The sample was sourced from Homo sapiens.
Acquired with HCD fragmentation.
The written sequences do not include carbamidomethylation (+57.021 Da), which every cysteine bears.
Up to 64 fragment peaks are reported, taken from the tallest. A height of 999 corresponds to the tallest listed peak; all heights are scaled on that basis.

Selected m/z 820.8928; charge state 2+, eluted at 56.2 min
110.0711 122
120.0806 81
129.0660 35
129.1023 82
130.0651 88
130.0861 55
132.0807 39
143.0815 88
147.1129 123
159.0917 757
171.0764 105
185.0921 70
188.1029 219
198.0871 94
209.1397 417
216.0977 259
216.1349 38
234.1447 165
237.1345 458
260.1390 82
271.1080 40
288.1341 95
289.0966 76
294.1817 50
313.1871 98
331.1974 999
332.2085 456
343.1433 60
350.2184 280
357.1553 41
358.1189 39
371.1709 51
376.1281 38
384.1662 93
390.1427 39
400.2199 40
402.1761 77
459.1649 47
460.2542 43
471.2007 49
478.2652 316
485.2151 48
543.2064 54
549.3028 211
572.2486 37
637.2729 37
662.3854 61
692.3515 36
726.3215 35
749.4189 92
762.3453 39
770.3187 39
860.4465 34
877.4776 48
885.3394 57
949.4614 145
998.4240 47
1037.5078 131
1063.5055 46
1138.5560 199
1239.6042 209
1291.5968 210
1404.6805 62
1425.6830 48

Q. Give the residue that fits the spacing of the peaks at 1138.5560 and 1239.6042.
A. For a gap of 101.0482, the match is threonine (T), with residue mass 101.0477.

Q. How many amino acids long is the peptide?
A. Peptide length = 14 residues.

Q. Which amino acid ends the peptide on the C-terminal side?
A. Lysine, K.

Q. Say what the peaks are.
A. y1 +K at 147.1129, y2 +S at 234.1447, y3 +P at 331.1974, y4 +F at 478.2652, y5 +A at 549.3028, y6 +I at 662.3854, y7 +S at 749.4189, y8 +Q at 877.4776, y9 +C at 1037.5078, y10 +T at 1138.5560, y11 +T at 1239.6042, y12 +W at 1425.6830, b2 +NT at 216.0977, b3 +W at 402.1761, y1-18 at 129.1023, y1-17 at 130.0861, y2-18 at 216.1349, y3-18 at 313.1871, y4-18 at 460.2542, y8-17 at 860.4465, b2-18 at 198.0871, b3-18 at 384.1662, b4-18 at 485.2151, a2 at 188.1029, internal PS at 185.0921, internal TW-28 at 260.1390, internal TW at 288.1341, internal CQ at 289.0966, internal CQS-18 at 358.1189, internal CQS at 376.1281, internal TCQ at 390.1427, internal QSIA at 400.2199, imm(F) at 120.0806, imm(W) at 159.0917

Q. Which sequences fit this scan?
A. NTWTTCQSIAFPSK (99%)

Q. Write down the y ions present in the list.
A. y1, y2, y3, y4, y5, y6, y7, y8, y9, y10, y11 and y12.

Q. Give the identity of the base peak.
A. m/z 331.1974 represents y3, namely the last 3 residues (PSK), charge 1+.

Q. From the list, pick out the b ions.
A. b2 and b3.